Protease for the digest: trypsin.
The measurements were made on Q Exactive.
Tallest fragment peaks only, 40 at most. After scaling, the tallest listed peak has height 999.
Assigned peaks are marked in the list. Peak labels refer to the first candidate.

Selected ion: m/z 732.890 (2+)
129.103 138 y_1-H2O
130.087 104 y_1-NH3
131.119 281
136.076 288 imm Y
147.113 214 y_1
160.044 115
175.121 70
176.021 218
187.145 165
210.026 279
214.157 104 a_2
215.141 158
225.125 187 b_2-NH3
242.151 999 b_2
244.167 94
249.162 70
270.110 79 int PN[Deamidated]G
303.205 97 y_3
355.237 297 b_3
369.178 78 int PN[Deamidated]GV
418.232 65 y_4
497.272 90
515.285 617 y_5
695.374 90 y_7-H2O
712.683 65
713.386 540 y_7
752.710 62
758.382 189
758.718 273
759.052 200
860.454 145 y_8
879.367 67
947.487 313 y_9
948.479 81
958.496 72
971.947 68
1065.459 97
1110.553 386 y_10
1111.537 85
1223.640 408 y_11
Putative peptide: IQLYSFPTPN[Deamidated]GVK (0.99)
PTMs: deamidation on N10 | Calculated monoisotopic mass: 1463.7660 Da | Matched intensity: 65% | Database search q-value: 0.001